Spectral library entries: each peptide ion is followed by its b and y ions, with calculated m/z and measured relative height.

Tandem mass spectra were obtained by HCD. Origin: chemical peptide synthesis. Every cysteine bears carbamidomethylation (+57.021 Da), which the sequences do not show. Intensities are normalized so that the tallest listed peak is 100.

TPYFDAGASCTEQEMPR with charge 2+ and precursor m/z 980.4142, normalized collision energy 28
199.1077 23 <b2>; 272.1717 43 <y2>; 362.1711 43 <b3>; 403.2122 23 <y3>; 509.2395 22 <b4>; 532.2548 7 <y4>
624.2664 40 <b5>; 660.3134 18 <y5>; 695.3035 21 <b6>; 752.3250 14 <b7>; 789.3560 5 <y6>; 823.3621 15 <b8>
890.4036 22 <y7>; 910.3941 7 <b9>; 929.8904 31 <y16(2+)>; 1050.4343 30 <y8>; 1137.4663 82 <y9>; 1208.5034 33 <y10>
1265.5249 100 <y11>; 1336.5620 51 <y12>; 1451.5890 53 <y13>; 1598.6573 23 <y14>

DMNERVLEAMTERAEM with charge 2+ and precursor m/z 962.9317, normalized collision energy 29
150.0583 1 <y1>; 247.0747 1 <b2>; 279.1009 1 <y2>; 361.1176 1 <b3>; 506.2391 9 <y4>; 635.2817 2 <y5>
645.7945 1 <b11(2+)>; 646.2614 4 <b5>; 718.3552 18 <y12(2+)>; 736.3294 3 <y6>; 745.3298 2 <b6>; 782.8765 3 <y13(2+)>
788.3663 12 <b13(2+)>; 823.8849 3 <b14(2+)>; 839.8980 4 <y14(2+)>; 858.4138 3 <b7>; 867.3699 3 <y7>; 888.4062 27 <b15(2+)>
905.4182 100 <y15(2+)>; 938.4070 15 <y8>; 987.4564 13 <b8>; 1058.4935 3 <b9>; 1067.4496 3 <y9>; 1180.5337 6 <y10>
1189.5341 3 <b10>; 1279.6021 3 <y11>; 1419.6243 1 <b12>

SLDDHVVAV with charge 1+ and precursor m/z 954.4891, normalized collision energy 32
189.1234 2 <y2>; 431.1772 2 <b4>; 524.3191 4 <y5>; 568.2361 100 <b5>; 667.3046 92 <b6>; 766.3730 41 <b7>
837.4101 20 <b8>

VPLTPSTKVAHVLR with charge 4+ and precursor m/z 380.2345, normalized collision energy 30
175.1190 92 <y1>; 197.1284 22 <b2>; 262.6688 26 <y4(2+)>; 288.2030 41 <y2>; 298.1874 8 <y5(2+)>; 347.7216 12 <y6(2+)>
369.8926 70 <y10(3+)>; 387.2714 44 <y3>; 403.5752 14 <y11(3+)>; 411.7690 14 <y7(2+)>; 462.2929 15 <y8(2+)>; 505.8089 39 <y9(2+)>
524.3303 29 <y4>; 554.3353 100 <y10(2+)>; 595.3674 64 <y5>; 604.8591 30 <y11(2+)>; 694.4359 60 <y6>; 822.5308 15 <y7>
923.5785 10 <y8>; 1010.6105 15 <y9>